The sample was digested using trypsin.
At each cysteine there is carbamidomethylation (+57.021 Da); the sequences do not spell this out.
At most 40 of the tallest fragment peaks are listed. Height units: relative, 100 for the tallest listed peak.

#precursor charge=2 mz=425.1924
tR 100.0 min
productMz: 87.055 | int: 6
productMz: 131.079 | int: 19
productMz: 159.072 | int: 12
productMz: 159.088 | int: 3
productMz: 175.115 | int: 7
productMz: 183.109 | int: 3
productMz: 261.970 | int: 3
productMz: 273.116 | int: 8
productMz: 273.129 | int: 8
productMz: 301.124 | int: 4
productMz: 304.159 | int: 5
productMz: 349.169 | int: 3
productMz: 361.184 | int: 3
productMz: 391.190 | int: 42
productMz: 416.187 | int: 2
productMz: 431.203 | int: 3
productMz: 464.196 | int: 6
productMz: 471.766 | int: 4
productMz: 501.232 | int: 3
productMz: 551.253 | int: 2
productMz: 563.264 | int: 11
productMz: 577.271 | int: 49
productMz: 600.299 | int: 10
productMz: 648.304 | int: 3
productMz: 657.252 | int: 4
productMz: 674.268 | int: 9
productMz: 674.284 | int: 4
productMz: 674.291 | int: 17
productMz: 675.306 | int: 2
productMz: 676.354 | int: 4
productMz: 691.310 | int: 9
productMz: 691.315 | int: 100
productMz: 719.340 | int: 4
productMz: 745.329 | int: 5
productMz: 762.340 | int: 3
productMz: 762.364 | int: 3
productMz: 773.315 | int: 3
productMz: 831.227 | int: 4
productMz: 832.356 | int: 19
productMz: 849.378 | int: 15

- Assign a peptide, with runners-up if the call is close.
  SANWSER
Estimated probability: 99%

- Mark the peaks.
  imm(N) (87.055); a2 (131.079); b2 (159.072); imm(W) (159.088); y1 (175.115); b3 (273.116); y2 (304.159); y3 (391.190); precursor-H2O++ (416.187); y4 (577.271); b6-H2O (657.252); y5-NH3 (674.291); y5 (691.315); y6-NH3 (745.329); y6 (762.364); precursor (849.378)

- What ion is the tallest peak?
  m/z 691.315 is labelled y5, which refers to the last 5 residues (NWSER), charge 1+.

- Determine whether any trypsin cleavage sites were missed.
  No missed sites.

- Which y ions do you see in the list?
  y1, y2, y3, y4, y5 and y6.

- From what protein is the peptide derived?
  NADH-quinone oxidoreductase (DD776_06975, A0A438YY51, Helicobacter pylori), residues 140 to 146 (shared; other genes: 30).